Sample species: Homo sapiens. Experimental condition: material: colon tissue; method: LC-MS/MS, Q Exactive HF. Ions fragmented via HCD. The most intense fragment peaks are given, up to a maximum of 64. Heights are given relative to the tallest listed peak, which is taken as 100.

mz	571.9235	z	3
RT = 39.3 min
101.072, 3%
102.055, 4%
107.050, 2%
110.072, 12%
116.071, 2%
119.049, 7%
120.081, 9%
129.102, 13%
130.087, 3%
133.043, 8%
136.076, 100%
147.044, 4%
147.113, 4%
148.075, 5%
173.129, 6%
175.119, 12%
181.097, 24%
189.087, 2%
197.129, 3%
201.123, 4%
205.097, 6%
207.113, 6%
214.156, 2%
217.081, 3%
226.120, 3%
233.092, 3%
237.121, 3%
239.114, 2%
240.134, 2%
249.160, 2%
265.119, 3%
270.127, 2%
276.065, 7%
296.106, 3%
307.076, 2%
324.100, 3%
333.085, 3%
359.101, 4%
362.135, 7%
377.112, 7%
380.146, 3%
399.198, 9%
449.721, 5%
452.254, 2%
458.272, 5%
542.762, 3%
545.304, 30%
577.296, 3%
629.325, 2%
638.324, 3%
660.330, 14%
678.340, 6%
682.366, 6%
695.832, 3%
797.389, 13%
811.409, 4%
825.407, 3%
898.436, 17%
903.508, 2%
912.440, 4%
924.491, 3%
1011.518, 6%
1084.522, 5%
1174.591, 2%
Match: YC[Carbamidomethyl]DTYLTHDSPSVR
P(correct): 99%
Modified residues: carbamidomethylation on C2; Calculated mass: 1712.7464 Da; Mass error: +1.3 ppm; From protein: U1 small nuclear ribonucleoprotein C (SNRPC, P09234); Position in protein: 8-21; Precursor neutral mass: 1712.749 Da
Identified fragments:
175.119,y1
458.272,y4
545.304,y5
660.330,y6
797.389,y7
399.198,y7++
898.436,y8
449.721,y8++
1011.518,y9
1174.591,y10
638.324,y11++
695.832,y12++
324.100,b2
296.106,a2
189.087,int(DT-CO)
217.081,int(DT)
237.121,int(TY-CO)
239.114,int(TH)
265.119,int(TY)
276.065,int(C[Carbamidomethyl]D)
359.101,int(C[Carbamidomethyl]DT-H2O)
362.135,int(DTY-H2O)
377.112,int(C[Carbamidomethyl]DT)
380.146,int(DTY)
110.072,imm H
133.043,imm C(cam)
136.076,imm Y
Further peaks fit a co-eluting peptide: LSGC[Carbamidomethyl]DVC[Carbamidomethyl]LEHPSVSR (3+, m/z 572.60): b2 201.123, y6 682.366, y7 811.409, y8 924.491, y9 1084.522